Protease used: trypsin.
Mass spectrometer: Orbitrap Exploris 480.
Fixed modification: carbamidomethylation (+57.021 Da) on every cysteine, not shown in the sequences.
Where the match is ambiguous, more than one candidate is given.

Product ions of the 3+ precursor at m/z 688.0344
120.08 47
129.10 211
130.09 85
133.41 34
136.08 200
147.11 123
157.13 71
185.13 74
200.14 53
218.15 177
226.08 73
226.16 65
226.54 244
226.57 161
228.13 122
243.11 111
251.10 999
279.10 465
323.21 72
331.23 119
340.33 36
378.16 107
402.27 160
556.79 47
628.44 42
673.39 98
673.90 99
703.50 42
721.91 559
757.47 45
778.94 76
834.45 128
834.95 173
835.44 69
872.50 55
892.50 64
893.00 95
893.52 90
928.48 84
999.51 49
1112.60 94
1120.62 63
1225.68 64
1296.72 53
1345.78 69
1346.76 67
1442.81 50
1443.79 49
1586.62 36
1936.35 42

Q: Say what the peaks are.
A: y1 = 147.11, y2 = 218.15, y3 = 331.23, y4 = 402.27, y6 = 628.44, y8 = 872.50, y10 = 1120.62, y12 = 1345.78, y12^2+ = 673.39, y13 = 1442.81, y13^2+ = 721.91, y14^2+ = 778.94, y16^2+ = 892.50, b2 = 279.10, b3 = 378.16, y1-H2O = 129.10, y1-NH3 = 130.09, y2-H2O = 200.14, y15-NH3^2+ = 834.45, a2 = 251.10, int. IA-CO = 157.13, int. IA = 185.13, int. PK = 226.16, int. VQ = 228.13, int. QN = 243.11, int. PPK = 323.21, imm. F = 120.08, imm. Y = 136.08, y12^2+ 13C = 673.90, y15-NH3^2+ 13C = 834.95, y16^2+ 13C = 893.00

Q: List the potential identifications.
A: DYVQNPPKTFDELIALAK
P(correct): 99%

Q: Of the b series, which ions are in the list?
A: b2 and b3.

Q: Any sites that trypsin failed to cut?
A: 1 missed: after K8.

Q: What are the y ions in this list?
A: y1, y2, y3, y4, y6, y8, y10, y12, y13, y14 and y16.

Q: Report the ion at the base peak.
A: Ion: a2. m/z: 251.10. Corresponds to the first 2 residues (DY), charge 1+, minus CO.